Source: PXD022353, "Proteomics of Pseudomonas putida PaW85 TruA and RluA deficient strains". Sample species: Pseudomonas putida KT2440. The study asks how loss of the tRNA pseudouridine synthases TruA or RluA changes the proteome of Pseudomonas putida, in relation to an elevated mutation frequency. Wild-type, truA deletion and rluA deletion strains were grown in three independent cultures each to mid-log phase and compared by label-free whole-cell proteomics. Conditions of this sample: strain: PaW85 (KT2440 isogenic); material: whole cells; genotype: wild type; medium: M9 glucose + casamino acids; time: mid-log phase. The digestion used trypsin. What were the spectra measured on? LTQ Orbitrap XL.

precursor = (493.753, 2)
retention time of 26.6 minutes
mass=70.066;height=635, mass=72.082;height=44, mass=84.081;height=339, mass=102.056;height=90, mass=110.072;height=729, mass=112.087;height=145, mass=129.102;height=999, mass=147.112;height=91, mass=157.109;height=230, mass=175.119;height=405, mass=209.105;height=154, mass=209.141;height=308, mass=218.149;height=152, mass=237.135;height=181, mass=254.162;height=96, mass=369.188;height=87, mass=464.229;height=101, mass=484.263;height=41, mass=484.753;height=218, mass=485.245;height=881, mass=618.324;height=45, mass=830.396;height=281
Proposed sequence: RPDEQVSR 0.99
Mods: none
Molecular formula: C39H67N15O15
Calculated monoisotopic mass: 985.4941 Da
Share of listed intensity explained: 53%
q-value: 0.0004
Fragment assignments: imm(P) (70.066) | imm(V) (72.082) | imm(E) (102.056) | imm(R-NH3) (112.087) | y1-H2O (157.109) | y1 (175.119) | b2-NH3 (237.135) | b2 (254.162) | b3 (369.188) | parent-H2O(2+) (484.753) | parent-NH3(2+) (485.245) | y5 (618.324) | y7 (830.396)